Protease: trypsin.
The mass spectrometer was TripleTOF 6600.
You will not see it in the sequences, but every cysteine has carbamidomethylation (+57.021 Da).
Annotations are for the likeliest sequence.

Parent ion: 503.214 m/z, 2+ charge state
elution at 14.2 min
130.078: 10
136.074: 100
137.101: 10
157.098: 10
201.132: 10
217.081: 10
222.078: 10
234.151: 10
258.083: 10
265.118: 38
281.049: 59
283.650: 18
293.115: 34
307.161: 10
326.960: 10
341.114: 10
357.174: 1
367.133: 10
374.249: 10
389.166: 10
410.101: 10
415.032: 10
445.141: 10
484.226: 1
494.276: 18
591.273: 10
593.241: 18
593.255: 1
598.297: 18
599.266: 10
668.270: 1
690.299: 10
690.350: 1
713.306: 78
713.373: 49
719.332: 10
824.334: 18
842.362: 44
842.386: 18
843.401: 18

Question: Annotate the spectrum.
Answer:
ion	m/z
y2+ +SK	234.151
y4+ +SY	484.226
y5+ +N	598.297
y6+ +D	713.306
y6++	357.174
y7+ +E	842.362
b2+ +YE	293.115
y7-H2O+	824.334
a2+	265.118
imm. Y	136.074

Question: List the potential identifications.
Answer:
1. YEDNSYSK (99%)

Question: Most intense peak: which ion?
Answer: At m/z 136.074: imm. Y, corresponding to the immonium ion of tyrosine.